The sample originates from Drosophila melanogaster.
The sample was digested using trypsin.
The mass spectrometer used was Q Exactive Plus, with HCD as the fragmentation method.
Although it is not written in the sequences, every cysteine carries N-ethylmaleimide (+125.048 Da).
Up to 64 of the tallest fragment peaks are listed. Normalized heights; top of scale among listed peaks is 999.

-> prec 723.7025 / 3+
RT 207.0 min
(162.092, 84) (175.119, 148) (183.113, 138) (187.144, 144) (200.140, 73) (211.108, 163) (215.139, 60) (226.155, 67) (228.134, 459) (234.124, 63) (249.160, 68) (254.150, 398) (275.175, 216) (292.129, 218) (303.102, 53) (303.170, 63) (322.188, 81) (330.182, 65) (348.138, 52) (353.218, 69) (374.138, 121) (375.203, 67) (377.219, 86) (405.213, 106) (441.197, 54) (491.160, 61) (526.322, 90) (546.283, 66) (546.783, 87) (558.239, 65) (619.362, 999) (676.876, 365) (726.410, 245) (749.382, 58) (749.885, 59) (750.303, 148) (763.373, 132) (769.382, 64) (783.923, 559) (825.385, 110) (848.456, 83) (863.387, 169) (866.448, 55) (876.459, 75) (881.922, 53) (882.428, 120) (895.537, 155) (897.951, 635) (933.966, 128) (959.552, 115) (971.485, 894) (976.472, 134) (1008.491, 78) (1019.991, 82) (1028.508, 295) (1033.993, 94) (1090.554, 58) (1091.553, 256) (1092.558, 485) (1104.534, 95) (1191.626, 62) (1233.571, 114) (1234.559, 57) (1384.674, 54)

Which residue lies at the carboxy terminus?
Residue: arginine (R).

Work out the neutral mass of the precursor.
2168.086 Da, obtained as 3 × (m/z − 1.00728).

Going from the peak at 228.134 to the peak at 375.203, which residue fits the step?
It works out to 147.069, which fits phenylalanine (F) (residue mass 147.068).

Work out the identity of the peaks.
175.119 y(1), 895.537 y(8), 526.322 y(9)(2+), 619.362 y(10)(2+), 676.876 y(11)(2+), 726.410 y(12)(2+), 783.923 y(13)(2+), 897.951 y(14)(2+), 971.485 y(15)(2+), 1028.508 y(16)(2+), 228.134 b(2), 375.203 b(3), 1019.991 y(16)-NH3(2+), 211.108 b(2)-NH3, 200.140 a(2), 187.144 int TI-CO, 215.139 int TI, 491.160 int FCD

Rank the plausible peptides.
LNFCDVDWRPPQTILAR (almost certain)